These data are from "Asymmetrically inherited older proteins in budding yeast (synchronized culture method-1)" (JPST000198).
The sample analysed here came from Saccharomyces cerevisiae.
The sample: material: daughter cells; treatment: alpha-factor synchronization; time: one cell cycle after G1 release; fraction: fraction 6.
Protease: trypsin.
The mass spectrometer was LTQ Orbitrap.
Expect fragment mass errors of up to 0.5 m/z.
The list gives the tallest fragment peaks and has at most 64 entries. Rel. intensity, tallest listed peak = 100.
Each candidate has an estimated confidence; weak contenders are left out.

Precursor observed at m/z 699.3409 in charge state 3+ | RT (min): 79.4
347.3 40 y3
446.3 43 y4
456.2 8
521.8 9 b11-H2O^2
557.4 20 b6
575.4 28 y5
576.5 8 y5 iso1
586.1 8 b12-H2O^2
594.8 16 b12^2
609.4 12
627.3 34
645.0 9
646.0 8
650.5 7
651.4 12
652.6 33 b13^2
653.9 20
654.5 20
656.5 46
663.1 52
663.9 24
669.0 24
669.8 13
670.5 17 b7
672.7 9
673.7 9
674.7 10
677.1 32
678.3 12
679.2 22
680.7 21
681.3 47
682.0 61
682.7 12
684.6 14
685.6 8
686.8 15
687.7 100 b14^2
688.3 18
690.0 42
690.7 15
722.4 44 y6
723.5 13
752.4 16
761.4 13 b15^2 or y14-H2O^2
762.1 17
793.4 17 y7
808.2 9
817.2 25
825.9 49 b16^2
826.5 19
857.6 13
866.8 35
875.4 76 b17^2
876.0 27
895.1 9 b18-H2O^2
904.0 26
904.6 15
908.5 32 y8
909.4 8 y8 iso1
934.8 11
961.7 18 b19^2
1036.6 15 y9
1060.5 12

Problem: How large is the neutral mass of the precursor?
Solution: 2095.001 Da, where the mass equals 3 times (m/z − 1.00728).

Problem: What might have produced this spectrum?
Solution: {"KGSQGVIASTMQDAFEVGDR": "99%"}

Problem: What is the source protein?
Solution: Probable NADPH:adrenodoxin oxidoreductase, mitochondrial (ARH1, P48360), residues 410 to 429.